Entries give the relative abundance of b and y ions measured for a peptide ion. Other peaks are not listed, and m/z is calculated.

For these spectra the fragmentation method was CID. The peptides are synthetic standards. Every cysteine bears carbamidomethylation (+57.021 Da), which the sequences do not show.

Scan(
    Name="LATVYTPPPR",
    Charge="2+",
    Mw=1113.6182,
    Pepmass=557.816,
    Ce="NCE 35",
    productMz=[930.504,829.457,746.408,730.388,649.356,567.325,548.308,466.277,465.756,385.245,369.224,365.698,286.176,185.128],
    height=[7,7,1,55,28,32,100,79,14,10,4,2,4,2],
    assignment=["y8","y7","b7","y6","b6","y5","b5","y4","y8^2","b4","y3","y6^2","b3","b2"]
)

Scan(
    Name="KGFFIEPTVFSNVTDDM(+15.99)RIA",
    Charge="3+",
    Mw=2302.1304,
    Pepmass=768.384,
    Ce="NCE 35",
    productMz=[1367.699,1253.656,1166.625,1137.521,1051.007,1019.556,972.956,936.445,920.488,899.438,841.925,837.377,819.440,791.383,784.411,742.856,736.329,733.888,722.387,692.332,684.353,642.798,627.332,621.302,593.345,583.816,569.264,525.748,510.282,506.276,468.726,419.192,410.224,359.240],
    height=[1,2,4,2,52,9,7,3,2,4,6,46,5,3,15,3,18,100,7,2,13,3,7,5,4,6,3,2,3,4,2,3,1,2],
    assignment=["b12","b11","b10","y10","b18^2","b9","b17^2","y8","b8","b16^2","b15^2","y7","b7","y14^2","b14^2","y13^2","y6","b13^2","b6","y12^2","b12^2","y11^2","b11^2","y5","b5","b10^2","y10^2","y9^2","b9^2","y4","y8^2","y7^2","b7^2","y3"]
)

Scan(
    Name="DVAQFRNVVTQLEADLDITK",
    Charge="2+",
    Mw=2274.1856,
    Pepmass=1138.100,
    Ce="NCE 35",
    productMz=[1914.956,1799.929,1714.933,1686.845,1571.818,1558.832,1500.781,1444.789,1371.738,1345.721,1258.654,1246.652,1145.605,1130.595,1080.587,1065.047,1031.052,1029.548,1017.546,1014.523,995.534,957.981,931.505,930.479,904.462,900.468,831.411,786.412,775.420,750.894,717.368,704.383,686.373,629.831,623.830,589.356,476.271,414.198,361.245],
    height=[25,13,2,46,25,4,40,4,38,13,23,21,2,27,100,6,49,68,20,3,7,2,23,27,11,1,11,4,25,2,11,14,4,2,2,51,13,1,16],
    assignment=["b17","b16","y15","b15","b14","y14","b13","y13","b12","y12","b11","y11","y10","b10","y19^2","b19^2","y18^2","b9","y9","b18^2","y17^2","b17^2","y16^2","b8","y8","b16^2","b7","b14^2","y7","b13^2","b6","y6","b12^2","b11^2","y11^2","y5","y4","b4","y3"]
)